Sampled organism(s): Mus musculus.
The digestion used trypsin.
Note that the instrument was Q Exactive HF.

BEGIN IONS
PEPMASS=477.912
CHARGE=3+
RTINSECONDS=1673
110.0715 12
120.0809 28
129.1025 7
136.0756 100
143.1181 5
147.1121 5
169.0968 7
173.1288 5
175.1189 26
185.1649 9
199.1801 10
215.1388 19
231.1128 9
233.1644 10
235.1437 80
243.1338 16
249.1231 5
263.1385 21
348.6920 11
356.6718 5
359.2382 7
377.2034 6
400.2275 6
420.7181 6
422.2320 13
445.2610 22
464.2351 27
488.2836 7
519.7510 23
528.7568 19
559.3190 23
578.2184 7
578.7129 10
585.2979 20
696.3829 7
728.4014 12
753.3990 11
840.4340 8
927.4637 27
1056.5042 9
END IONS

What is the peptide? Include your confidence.
YVIESSGHAELAR (confident)

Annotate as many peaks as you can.
110.0715: H immonium | 136.0756: Y immonium | 175.1189: y1+ | 215.1388: internal IE-CO | 235.1437: a2+ | 243.1338: internal IE | 263.1385: b2+ | 348.6920: y6++ | 359.2382: y3+ | 377.2034: y7++ | 420.7181: y8++ | 464.2351: y9++ | 488.2836: y4+ | 519.7510: y10-H2O++ | 528.7568: y10++ | 559.3190: y5+ | 585.2979: y11++ | 696.3829: y6+ | 753.3990: y7+ | 840.4340: y8+ | 927.4637: y9+ | 1056.5042: y10+

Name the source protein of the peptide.
Synaptopodin (Synpo, Q8CC35), residues 725 to 737.

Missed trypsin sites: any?
Zero missed sites.